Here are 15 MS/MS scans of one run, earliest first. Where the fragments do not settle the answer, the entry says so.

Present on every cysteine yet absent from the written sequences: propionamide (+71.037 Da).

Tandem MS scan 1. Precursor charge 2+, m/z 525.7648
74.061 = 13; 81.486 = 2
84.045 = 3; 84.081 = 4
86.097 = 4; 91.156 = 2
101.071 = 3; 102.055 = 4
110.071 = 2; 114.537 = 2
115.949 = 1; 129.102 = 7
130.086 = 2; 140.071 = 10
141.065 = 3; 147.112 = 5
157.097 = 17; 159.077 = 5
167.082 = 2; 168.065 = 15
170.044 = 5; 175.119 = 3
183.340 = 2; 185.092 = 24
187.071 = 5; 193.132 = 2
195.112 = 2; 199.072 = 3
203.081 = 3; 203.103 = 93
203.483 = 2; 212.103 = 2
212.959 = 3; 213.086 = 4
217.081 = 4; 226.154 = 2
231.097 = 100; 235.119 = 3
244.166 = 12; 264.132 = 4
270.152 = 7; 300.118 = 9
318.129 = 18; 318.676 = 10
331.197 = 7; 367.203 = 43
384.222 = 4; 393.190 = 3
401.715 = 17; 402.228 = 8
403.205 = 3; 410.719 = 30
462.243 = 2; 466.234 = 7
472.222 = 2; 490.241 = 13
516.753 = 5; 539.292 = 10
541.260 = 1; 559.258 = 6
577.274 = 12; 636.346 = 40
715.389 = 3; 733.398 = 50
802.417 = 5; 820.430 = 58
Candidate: TESPPHASPK (confidence 99%)
Theoretical neutral mass: 1049.5142 Da
Mass error: +0.8 ppm
Bond coverage: 7 of 9
Source protein: Argininosuccinate lyase (ASL, Q3SZJ0)
Fragment annotation: b2+ 231.097; a2+ 203.103; y8+ 820.430; y7+ 733.398; y7++ 367.203; y6+ 636.346; y8++ 410.719; int SP 185.092; b3+ 318.129; int SP-CO 157.097; y8-H2O++ 401.715; a1+ 74.061; int PPHAS 490.241; y2+ 244.166; y6++ 318.676; y5+ 539.292; b3-H2O+ 300.118; y3+ 331.197; y5++ 270.152; y9-H2O++ 466.234; y1-H2O+ 129.102; int AS 159.077; y8-H2O+ 802.417; y1+ 147.112; precursor-H2O++ 516.753; y4-H2O+ 384.222; int ES 217.081; immonium E 102.055; b2-H2O+ 213.086; immonium K-NH3 84.081; immonium E-H2O 84.045; y7-H2O+ 715.389; int ES-H2O 199.072; int PH 235.119; int PHAS 393.190; int AS-H2O 141.065; y2-H2O+ 226.154; int SP-H2O 167.082; int PP 195.112; immonium H 110.071; y1-NH3+ 130.086

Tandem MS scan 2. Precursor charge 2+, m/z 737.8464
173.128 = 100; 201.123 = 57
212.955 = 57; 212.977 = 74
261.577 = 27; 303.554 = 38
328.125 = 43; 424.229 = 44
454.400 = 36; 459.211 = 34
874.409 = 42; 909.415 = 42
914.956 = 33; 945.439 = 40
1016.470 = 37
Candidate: SLEEAAN(+0.98)ASLGHM(+15.99)K (confidence 70%); else something unlisted (confidence 30%)
Fragment annotation: a2+ 173.128; b2+ 201.123; y4-CH4SO+ 424.229; y8+ 874.409; y9+ 945.439; y10+ 1016.470; b4+ 459.211

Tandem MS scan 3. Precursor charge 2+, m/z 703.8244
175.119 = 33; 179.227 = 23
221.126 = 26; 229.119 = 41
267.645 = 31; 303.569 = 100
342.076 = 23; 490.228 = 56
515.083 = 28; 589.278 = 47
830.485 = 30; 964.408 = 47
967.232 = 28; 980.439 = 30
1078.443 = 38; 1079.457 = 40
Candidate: LDVNSNCVGEER at M+1 (confidence 90%)
Theoretical neutral mass: 1404.6303 Da
Bond coverage: 5 of 11
Source protein: Ankyrin repeat and MYND domain-containing protein 2 (ANKMY2, Q0VCS9)
Fragment annotation: y4+ 490.228; y8+ 964.408; y10++ 589.278; b2+ 229.119; y9+ 1078.443; y1+ 175.119

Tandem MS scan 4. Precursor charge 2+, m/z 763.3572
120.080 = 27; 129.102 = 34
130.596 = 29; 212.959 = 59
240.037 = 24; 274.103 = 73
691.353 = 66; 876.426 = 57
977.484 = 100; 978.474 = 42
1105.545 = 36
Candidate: SADFQTNACVTAAR (confidence 90%)
Theoretical neutral mass: 1524.6991 Da
Mass error: +0.5 ppm
Bond coverage: 5 of 13
Source protein: Arsenite methyltransferase (AS3MT, A0A3Q1N140)
Fragment annotation: y9+ 977.484; b3+ 274.103; y6+ 691.353; y8+ 876.426; y10+ 1105.545; immonium F 120.080

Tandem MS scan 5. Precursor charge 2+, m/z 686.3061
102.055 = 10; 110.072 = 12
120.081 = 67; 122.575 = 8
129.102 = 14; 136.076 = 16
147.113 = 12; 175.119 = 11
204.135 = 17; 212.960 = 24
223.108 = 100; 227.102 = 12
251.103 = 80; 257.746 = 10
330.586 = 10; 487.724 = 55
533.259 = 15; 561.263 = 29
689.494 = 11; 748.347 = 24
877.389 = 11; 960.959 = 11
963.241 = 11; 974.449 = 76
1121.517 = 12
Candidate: SYFPESQN(+0.98)DVGK (confidence 90%)
Theoretical neutral mass: 1370.5990 Da
Mass error: -1.0 ppm
Bond coverage: 7 of 11
Source protein: Ankyrin 3 (ANK3, A0AAA9RXF1)
Fragment annotation: a2+ 223.108; b2+ 251.103; y9+ 974.449; immonium F 120.081; y9++ 487.724; y10++ 561.263; y7+ 748.347; y2+ 204.135; immonium Y 136.076; y5+ 533.259; y1-H2O+ 129.102; y10+ 1121.517; int PE 227.102; y1+ 147.113; y8+ 877.389; immonium E 102.055

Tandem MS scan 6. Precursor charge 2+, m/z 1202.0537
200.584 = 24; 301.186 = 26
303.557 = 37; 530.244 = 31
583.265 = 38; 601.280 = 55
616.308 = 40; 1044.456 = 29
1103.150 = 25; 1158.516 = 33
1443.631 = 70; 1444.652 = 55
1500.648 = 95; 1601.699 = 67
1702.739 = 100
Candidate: TEEVAAVTTGPSTNPDSEWEGPK at M+1 (confidence 90%)
Theoretical neutral mass: 2401.0921 Da
Bond coverage: 10 of 22
Source protein: Protein 4.1 (EPB41, A0A3Q1LTG0)
Fragment annotation: y16+ 1702.739; y14+ 1500.648; y13+ 1443.631; y15+ 1601.699; b6+ 601.280; y5+ 616.308; b6-H2O+ 583.265; y10+ 1158.516; b5+ 530.244; y9+ 1044.456; y3+ 301.186

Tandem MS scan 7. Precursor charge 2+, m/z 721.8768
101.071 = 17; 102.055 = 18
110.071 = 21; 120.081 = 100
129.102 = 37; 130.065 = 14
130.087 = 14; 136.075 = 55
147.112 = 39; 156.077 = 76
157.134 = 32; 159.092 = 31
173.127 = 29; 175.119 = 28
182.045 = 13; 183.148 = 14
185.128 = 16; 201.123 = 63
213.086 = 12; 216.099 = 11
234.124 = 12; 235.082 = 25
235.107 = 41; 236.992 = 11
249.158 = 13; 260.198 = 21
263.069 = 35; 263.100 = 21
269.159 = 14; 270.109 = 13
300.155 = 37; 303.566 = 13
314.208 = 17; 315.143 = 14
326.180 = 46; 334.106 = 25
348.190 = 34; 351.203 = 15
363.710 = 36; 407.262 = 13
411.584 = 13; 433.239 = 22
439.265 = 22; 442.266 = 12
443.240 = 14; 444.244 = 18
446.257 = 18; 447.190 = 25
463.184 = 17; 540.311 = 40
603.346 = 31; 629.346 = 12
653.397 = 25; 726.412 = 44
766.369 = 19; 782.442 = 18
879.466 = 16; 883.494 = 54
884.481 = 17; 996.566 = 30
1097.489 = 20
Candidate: LADM(+15.99)LTEITLGLH (confidence 99%)
Theoretical neutral mass: 1441.7487 Da
Mass error: -6.7 ppm
Bond coverage: 11 of 12
Source protein: Glutaryl-CoA dehydrogenase, mitochondrial (GCDH, Q2KHZ9)
Fragment annotation: y1+ 156.077; y8+ 883.494; y3+ 326.180; y5+ 540.311; b3+ 300.155; a2+ 157.134; y9+ 996.566; y6+ 653.397; b4+ 447.190; int ADM(+15.99) 334.106; y8-H2O++ 433.239; y4+ 439.265; immonium H 110.071; immonium E 102.055; y7+ 782.442; b2+ 185.128; y2+ 269.159

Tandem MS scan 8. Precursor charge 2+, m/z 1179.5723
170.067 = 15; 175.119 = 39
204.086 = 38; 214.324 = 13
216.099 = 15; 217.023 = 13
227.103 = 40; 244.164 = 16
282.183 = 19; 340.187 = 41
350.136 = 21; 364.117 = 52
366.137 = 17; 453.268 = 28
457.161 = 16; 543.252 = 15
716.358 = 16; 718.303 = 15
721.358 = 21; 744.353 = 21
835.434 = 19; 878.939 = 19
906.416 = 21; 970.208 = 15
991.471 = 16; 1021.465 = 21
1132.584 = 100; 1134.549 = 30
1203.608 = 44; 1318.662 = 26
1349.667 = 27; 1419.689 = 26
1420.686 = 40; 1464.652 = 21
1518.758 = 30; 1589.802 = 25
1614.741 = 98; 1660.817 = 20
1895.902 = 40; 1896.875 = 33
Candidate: ALYEGYAAVTDAPPECFLSLR at M+1 (confidence 90%)
Theoretical neutral mass: 2356.1409 Da
Bond coverage: 8 of 20
Source protein: Dipeptidyl peptidase 3 (DPP3, A0AAA9T7D8)
Fragment annotation: y9+ 1132.584; y10+ 1203.608; b14+ isotope 1420.686; y1+ 175.119; y20-H2O++ 1134.549; y13+ 1518.758; b14+ 1419.689; y11+ 1318.662; y14+ 1589.802; int YEG 350.136; y15+ 1660.817

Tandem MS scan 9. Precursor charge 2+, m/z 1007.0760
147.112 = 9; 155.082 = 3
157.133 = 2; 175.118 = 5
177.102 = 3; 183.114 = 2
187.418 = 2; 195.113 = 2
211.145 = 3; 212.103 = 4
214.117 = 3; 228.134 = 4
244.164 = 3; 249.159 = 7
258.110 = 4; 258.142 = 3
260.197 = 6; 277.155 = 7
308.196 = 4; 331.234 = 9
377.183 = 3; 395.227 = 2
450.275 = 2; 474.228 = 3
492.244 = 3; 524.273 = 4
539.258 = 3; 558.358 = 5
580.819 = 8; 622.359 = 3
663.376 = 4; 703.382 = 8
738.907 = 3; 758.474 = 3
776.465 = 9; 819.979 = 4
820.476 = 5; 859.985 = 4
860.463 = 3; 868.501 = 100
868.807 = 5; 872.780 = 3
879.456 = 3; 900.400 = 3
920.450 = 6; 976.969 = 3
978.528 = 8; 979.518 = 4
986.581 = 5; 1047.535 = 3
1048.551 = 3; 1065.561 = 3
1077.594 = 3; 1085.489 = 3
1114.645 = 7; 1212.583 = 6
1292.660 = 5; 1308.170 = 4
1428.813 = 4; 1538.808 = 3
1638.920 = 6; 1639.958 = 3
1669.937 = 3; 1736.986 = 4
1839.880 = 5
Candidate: LYPPLSNIQEVSINIAIK at M+1 (confidence 99%)
Theoretical neutral mass: 2011.1354 Da
Bond coverage: 10 of 17
Source protein: Malic enzyme (ME2, A0A3Q1MWG7)
Fragment annotation: y16++ 868.501; y3+ 331.234; y1+ 147.112; b2+ 277.155; a2+ 249.159; y10+ 1114.645; y2+ 260.197; y15+ 1638.920; y5+ 558.358; y9+ 986.581; y15++ isotope 820.476; y16-NH3++ 859.985; int NI 228.134; y13+ 1428.813; int QE 258.110; y15++ 819.979; int PPL 308.196; y7+ 758.474; int PL 211.145; int PPLSNI 622.359; int PPLS 395.227; int PP 195.113

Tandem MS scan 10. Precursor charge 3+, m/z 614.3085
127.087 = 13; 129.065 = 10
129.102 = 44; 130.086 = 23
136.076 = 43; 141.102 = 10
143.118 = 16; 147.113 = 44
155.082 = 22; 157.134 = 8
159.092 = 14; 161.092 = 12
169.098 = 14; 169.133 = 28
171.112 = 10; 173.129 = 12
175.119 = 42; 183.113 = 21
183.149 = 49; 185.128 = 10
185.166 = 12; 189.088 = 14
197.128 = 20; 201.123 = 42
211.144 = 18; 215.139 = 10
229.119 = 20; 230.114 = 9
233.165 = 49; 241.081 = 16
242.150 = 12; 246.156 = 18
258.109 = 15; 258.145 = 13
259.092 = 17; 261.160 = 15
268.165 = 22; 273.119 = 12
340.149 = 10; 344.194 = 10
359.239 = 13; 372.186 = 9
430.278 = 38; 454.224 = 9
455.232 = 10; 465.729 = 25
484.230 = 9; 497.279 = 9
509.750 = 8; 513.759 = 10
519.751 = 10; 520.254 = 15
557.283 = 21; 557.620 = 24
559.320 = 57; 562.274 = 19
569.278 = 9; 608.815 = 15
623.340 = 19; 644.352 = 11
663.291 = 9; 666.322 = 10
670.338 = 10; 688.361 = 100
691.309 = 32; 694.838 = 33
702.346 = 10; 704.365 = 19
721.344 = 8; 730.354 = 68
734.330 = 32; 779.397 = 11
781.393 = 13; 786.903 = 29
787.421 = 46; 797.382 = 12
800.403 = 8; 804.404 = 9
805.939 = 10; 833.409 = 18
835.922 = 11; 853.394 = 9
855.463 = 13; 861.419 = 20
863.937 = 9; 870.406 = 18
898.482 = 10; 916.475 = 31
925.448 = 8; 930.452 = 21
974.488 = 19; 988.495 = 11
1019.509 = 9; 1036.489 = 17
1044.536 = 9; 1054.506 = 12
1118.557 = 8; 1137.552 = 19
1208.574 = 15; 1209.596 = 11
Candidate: AP(+15.99)GGHFTLQEVEEALAR (confidence 30%); else APGGH(+15.99)FTLQEVEEALAR (confidence 20%); else something unlisted (confidence 50%)
These differ only in where the modification sits.
Fragment annotation (top candidate): y6+ 688.361; y5+ 559.320; y7+ 787.421; y1+ 175.119; y4+ 430.278; y8+ 916.475; y2+ 246.156; b10-H2O+ 1036.489; y3+ 359.239; b10+ 1054.506; b8+ 797.382; b8-H2O+ 779.397; y9-H2O++ 513.759; b9-H2O++ 454.224; y9+ 1044.536; y14++ 800.403; b9+ 925.448

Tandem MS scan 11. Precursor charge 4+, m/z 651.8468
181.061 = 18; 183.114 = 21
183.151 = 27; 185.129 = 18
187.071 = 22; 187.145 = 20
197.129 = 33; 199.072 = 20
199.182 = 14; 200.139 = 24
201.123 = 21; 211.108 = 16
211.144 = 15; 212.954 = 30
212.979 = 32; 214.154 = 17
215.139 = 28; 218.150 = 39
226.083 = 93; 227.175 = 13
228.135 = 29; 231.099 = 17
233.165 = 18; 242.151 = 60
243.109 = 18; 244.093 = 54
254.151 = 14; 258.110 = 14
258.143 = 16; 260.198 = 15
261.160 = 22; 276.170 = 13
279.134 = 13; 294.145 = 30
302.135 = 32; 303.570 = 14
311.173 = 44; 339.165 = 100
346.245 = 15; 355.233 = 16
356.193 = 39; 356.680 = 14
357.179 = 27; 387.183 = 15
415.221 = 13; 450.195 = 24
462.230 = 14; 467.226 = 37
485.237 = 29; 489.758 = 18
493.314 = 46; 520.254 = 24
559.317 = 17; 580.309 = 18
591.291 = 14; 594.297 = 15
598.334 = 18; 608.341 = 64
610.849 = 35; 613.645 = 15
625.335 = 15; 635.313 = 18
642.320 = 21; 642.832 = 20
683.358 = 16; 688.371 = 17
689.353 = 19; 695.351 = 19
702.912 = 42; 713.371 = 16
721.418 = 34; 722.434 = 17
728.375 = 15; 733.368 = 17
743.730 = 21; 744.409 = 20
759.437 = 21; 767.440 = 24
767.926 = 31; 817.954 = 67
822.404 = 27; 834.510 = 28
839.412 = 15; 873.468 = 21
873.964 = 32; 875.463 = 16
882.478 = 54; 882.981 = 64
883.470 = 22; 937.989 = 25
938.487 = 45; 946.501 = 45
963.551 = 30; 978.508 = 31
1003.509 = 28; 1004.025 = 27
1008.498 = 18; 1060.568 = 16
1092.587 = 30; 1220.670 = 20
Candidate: ENLQLNQETEAIKEELLDFKAK at M+1 (confidence 98%)
Theoretical neutral mass: 2602.3490 Da
Bond coverage: 17 of 21
Source protein: N-acetyltaurine hydrolase (PTER, A6QLJ8)
Fragment annotation: b3-H2O+ 339.165; b2-H2O+ 226.083; y14++ 817.954; y15++ isotope 882.981; y5+ 608.341; int LQ 242.151; b2+ 244.093; y15++ 882.478; y4+ 493.314; y16++ 946.501; y16-NH3++ isotope 938.487; y12++ 702.912; y2+ 218.150; int NLQ 356.193; b4-H2O+ 467.226; y10++ 610.849; y6+ 721.418; int TEA 302.135; y15-NH3++ 873.964; y9+ 1092.587; y8+ 963.551; int NL 228.135; b4+ 485.237; y7+ 834.510; b7-H2O+ 822.404; b3+ 357.179; y16-NH3++ 937.989; y2-H2O+ 200.139; y13++ 767.440; y2-NH3+ 201.123; y15-H2O++ 873.468; b5-H2O+ 580.309; int AI 185.129; int NQ 243.109; int LQ-CO 214.154; int ET 231.099; int KE 258.143; int LQL 355.233; y3+ 346.245; int QE 258.110; int LL-CO 199.182; int FK 276.170; int LL 227.175; int TEAI 415.221

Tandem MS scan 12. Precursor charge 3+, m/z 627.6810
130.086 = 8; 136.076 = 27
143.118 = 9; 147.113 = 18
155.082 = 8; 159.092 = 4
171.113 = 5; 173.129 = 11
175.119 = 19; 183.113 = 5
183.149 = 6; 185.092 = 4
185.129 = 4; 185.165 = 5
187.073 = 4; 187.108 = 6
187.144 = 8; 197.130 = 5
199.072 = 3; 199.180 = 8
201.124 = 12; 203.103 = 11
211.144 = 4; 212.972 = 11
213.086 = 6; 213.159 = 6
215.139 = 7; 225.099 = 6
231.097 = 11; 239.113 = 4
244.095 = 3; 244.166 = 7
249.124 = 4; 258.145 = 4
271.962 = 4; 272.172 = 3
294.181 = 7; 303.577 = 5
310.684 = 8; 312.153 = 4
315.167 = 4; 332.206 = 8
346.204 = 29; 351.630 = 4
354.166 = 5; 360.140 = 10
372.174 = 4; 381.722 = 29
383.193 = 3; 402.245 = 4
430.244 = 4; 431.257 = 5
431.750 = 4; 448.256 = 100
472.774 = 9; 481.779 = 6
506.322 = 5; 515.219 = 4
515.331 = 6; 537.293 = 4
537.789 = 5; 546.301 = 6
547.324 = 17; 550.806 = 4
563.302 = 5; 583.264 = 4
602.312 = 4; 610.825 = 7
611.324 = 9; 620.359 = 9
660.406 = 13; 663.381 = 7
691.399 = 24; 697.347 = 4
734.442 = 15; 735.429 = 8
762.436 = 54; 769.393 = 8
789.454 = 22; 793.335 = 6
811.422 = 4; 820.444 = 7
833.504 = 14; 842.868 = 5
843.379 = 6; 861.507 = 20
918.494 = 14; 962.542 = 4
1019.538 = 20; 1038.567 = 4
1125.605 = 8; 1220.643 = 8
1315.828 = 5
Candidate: RHVIGGAAVTEEIVPGFK at M+1 (confidence 99%)
Theoretical neutral mass: 1879.0316 Da
Bond coverage: 12 of 17
Source protein: Pyridine nucleotide-disulfide oxidoreductase domain-containing protein 2 (PYROXD2, Q3MHH6)
Fragment annotation: y4+ 448.256; b8+ 762.436; b8++ 381.722; b7++ 346.204; b7+ 691.399; y7+ 789.454; b9+ 861.507; y9+ 1019.538; y1+ 147.113; y5+ 547.324; a8+ 734.442; a9+ 833.504; y8+ 918.494; y6+ 660.406; int VT 201.124; int TE 231.097; int VT-CO 173.129; int TE-CO 203.103; int TEE 360.140; b10-H2O++ 472.774; int IG-CO 143.118; b12++ isotope 611.324; b6+ 620.359; b6++ 310.684; b12+ 1220.643; y1-NH3+ 130.086; int PG 155.082; y2+ 294.181; b12++ 610.825; b11++ 546.301; int TE-H2O 213.086; b10++ 481.779; int VI 213.159; int IG 171.113; int VP 197.130; b11-NH3++ 537.789; b4+ 506.322; b9++ 431.257; int VI-CO 185.165; int VT-H2O 183.113; int EEI-H2O 354.166; b11-H2O++ 537.293; b12-NH3++ 602.312; y4-H2O+ 430.244; y10-H2O++ 550.806; int EEI 372.174; b10+ 962.542

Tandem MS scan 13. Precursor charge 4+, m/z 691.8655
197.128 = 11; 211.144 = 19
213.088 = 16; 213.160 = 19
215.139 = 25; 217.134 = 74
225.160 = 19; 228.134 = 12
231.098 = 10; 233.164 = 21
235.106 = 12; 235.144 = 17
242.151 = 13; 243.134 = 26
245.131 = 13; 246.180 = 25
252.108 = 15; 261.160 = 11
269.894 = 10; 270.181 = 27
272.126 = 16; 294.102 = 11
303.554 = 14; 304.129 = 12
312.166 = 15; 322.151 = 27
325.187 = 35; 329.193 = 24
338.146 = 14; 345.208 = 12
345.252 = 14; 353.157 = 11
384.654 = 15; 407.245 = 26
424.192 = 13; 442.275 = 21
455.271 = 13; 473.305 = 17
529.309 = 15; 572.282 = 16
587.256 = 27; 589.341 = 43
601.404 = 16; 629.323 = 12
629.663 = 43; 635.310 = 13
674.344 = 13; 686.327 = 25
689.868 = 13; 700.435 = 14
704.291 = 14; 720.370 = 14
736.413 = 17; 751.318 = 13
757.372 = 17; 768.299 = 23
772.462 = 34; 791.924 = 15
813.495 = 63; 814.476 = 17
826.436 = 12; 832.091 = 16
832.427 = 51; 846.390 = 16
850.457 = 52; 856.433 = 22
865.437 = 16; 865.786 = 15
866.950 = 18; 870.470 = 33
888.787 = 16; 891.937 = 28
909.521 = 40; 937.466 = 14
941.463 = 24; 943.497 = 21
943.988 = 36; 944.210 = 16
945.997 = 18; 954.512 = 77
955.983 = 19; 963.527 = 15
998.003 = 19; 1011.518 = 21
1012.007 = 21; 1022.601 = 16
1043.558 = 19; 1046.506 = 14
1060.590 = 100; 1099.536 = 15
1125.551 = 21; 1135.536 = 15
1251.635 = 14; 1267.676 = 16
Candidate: VAVYATHNPAGTSVQNMIHWLQVVK at M+1 (confidence 98%)
Theoretical neutral mass: 2762.4326 Da
Bond coverage: 14 of 24
Source protein: Lipase (LIPA, A6H713)
Fragment annotation: y17++ 954.512; y22+++ isotope 832.427; y7+ 909.521; y6+ 772.462; y15++ 870.470; b3+ 270.181; y2+ 246.180; b8+ 856.433; y18++ 1011.518; y17-NH3++ 945.997; y4+ 473.305; y24+++ 888.787; y22+++ 832.091; y10+ 1267.676; y8+ 1022.601; y3+ 345.252; y19+++ 720.370; b13-H2O+ 1251.635; b13++ 635.310; y11-NH3++ 689.868; int ATHN 424.192; y7++ 455.271; int THN 353.157

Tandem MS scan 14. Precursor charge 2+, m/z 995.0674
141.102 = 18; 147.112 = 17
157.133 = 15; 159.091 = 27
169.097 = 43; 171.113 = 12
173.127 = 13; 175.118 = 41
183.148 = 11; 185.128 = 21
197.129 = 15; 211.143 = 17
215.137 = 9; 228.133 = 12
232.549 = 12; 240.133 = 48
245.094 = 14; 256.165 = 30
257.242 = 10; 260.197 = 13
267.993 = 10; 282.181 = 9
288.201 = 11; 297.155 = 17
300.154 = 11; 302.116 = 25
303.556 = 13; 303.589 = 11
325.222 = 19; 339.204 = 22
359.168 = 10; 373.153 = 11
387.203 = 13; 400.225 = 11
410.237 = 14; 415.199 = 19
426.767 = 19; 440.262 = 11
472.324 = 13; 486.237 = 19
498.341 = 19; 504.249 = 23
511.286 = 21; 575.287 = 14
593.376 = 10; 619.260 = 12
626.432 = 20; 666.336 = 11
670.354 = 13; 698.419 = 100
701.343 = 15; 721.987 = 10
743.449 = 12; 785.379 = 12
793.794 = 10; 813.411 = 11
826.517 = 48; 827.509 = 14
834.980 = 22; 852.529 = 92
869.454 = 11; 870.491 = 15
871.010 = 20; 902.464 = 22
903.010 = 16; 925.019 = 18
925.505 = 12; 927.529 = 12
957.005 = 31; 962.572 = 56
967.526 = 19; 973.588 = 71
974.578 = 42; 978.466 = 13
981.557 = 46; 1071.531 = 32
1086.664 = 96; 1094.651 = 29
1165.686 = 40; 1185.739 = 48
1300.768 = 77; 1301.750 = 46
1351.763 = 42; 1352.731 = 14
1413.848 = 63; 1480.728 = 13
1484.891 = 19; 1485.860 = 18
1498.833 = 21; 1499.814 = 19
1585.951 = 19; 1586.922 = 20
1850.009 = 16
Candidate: ALAM(+15.99)TALDVIFKPELLAR at M+1 (confidence 99%)
Theoretical neutral mass: 1987.1176 Da
Bond coverage: 13 of 17
Source protein: Xaa-Arg dipeptidase (PM20D2, G3X6X9)
Fragment annotation: y6+ 698.419; y9+ 1086.664; y11+ 1300.768; y8+ 973.588; y12+ 1413.848; precursor-CH4SO++ 962.572; y10+ 1185.739; y7+ 826.517; y1+ 175.118; b3+ 256.165; b5+ 504.249; b4-CH4SO+ 339.204; b9+ 902.464; b2+ 185.128; b6-CH4SO+ 511.286; b5-H2O+ 486.237; y14+ 1585.951; y13+ 1484.891; a2+ 157.133; b6+ 575.287; y4+ 472.324; b7-H2O+ 670.354; b8-H2O+ 785.379; int ALD 300.154; y10++ 593.376

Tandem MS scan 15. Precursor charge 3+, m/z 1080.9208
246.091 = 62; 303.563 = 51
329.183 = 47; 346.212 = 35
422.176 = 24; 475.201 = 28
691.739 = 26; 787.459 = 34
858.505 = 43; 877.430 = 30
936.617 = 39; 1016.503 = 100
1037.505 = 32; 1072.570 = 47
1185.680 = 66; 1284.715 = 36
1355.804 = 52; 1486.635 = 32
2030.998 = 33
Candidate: ACTQPGETVLVTAAAGATGLAVIDVATNILQAK at M+2 (confidence 60%); else something unlisted (confidence 40%)
Fragment annotation: y11+ 1185.680; b2+ 246.091; y13+ 1355.804; y3-NH3+ 329.183; y8+ 858.505; y3+ 346.212; y7+ 787.459; b4+ 475.201

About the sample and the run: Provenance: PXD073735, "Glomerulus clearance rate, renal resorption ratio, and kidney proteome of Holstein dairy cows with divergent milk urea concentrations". Organism: Bos taurus. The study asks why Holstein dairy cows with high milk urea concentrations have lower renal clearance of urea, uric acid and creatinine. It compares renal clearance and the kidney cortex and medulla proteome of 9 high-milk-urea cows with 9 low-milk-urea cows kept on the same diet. The sample: strain: German Holstein; material: kidney cortex and medulla; medium: total mixed ration, 15% crude protein. The protease used was trypsin. Instrument used: Q Exactive HF.